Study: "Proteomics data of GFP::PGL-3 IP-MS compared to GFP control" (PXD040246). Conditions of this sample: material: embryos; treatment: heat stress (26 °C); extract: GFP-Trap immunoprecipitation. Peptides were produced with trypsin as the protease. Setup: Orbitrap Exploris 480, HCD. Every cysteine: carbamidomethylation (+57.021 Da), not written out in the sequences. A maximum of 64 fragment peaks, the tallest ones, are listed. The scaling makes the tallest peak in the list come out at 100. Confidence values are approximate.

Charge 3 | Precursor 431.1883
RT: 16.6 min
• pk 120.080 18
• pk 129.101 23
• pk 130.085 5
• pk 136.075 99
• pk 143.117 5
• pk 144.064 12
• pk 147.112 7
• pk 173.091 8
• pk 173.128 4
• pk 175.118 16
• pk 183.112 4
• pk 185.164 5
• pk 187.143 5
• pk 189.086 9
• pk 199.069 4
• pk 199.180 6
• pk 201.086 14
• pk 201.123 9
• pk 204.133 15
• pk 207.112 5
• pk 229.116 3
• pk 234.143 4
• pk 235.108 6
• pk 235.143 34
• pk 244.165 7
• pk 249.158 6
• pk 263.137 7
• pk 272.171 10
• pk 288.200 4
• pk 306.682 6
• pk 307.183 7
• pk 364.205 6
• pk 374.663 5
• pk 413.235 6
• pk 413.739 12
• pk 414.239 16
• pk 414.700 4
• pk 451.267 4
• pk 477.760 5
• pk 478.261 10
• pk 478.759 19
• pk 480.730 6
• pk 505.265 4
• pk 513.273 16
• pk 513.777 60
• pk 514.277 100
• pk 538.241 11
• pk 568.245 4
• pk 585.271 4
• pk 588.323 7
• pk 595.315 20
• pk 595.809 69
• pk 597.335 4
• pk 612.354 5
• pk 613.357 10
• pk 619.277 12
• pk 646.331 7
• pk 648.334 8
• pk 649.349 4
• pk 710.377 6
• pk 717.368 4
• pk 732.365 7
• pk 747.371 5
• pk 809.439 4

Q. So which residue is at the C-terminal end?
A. It is arginine (R).

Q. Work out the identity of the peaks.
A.
| m/z | ion |
|---|---|
| 136.08 | imm(Y) |
| 175.12 | y1 |
| 189.09 | a2 |
| 199.07 | b2-H2O |
| 288.20 | y2 |
| 414.70 | y6-NH3(2+) |
| 451.27 | y3 |
| 480.73 | y7(2+) |
| 538.24 | y8(2+) |
| 588.32 | y4 |
| 717.37 | y5 |

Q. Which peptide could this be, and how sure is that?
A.
- DTDDQEHYLR (confidence 0.99)